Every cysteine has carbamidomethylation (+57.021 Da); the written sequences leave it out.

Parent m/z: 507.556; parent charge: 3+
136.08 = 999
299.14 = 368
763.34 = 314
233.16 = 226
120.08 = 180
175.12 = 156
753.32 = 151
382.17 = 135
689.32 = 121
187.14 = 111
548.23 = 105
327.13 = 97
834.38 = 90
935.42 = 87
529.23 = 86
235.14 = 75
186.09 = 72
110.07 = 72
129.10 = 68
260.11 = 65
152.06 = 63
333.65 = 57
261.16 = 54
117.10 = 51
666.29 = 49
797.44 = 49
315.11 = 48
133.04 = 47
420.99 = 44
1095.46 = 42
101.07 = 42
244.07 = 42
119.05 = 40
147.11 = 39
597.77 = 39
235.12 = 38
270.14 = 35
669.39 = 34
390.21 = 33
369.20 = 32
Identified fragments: 110.07 [imm H], 133.04 [imm C(cam)], 136.08 [imm Y], 175.12 [y1], 235.12 [internal-PH], 260.11 [internal-VC], 270.14 [internal-TAP], 299.14 [a2], 327.13 [b2], 333.65 [y5^2+], 369.20 [y3], 382.17 [y6^2+], 529.23 [y4], 548.23 [y9^2+], 597.77 [y10^2+], 666.29 [y5], 763.34 [y6], 834.38 [y7], 935.42 [y8], 1095.46 [y9]
Best hit: YYVCTAPHCGHR
How sure: confident
PTMs: only the fixed ones
Elemental formula: C65H93N21O18S2
Theoretical neutral mass: 1519.6449 Da
Bond coverage: 9 of 11
Protein match: DNA-directed RNA polymerase II subunit RPB9 (POLR2I, P36954)
Position in protein: 111-122
Taxon: Homo sapiens

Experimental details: Organism of origin: Homo sapiens. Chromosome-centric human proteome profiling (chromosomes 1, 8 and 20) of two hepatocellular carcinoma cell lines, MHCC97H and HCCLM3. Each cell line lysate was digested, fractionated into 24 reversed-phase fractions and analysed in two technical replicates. Experimental condition: run type: fraction series; strain: MHCC97H; material: cells; health: hepatocellular carcinoma; method: Q Exactive, data-dependent LC-MS/MS. Peptide fragmentation: HCD.